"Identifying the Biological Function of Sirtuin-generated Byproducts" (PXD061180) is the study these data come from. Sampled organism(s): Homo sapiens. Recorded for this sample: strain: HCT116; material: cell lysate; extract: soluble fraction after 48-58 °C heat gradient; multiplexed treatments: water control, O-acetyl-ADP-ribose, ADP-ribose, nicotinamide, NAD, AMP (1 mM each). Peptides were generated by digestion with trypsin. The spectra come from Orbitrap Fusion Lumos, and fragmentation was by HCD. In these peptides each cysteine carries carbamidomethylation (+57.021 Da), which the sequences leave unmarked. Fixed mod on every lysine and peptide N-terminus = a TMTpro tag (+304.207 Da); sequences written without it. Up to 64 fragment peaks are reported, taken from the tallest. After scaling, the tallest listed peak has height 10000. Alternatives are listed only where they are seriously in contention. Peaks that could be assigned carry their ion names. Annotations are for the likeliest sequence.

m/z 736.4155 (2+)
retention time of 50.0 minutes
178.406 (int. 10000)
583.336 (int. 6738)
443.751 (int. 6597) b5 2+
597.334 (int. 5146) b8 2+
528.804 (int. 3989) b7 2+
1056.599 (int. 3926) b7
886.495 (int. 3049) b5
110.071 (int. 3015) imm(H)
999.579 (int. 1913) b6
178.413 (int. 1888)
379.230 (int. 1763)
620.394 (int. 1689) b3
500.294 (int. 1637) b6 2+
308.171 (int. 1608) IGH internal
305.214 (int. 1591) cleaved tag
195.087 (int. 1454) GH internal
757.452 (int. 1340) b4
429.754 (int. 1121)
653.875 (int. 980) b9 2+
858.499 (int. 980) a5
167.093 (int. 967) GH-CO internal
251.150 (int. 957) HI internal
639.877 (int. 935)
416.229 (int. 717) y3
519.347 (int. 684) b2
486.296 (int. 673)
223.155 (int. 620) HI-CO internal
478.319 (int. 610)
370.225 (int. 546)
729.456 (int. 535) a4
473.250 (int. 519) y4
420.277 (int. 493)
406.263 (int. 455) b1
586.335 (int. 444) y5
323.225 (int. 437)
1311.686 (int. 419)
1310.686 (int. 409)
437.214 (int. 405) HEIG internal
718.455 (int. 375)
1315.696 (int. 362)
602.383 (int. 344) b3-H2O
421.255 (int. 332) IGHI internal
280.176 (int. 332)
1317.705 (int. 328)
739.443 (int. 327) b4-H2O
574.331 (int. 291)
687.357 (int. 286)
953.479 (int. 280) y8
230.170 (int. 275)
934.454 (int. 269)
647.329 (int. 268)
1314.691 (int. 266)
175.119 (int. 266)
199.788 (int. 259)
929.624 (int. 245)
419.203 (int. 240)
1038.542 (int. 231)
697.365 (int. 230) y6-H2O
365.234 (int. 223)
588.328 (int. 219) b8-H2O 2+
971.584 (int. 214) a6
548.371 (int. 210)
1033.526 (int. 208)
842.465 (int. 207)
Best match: TLTHEIGHIF
Estimated confidence: 99%
PTMs: only the fixed ones
Mass error: +0.6 ppm
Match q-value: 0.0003
Protein: Archaemetzincin-2 (AMZ2, Q86W34)
Measured neutral mass: 1470.816 Da
Specificity: one end was not made by the enzyme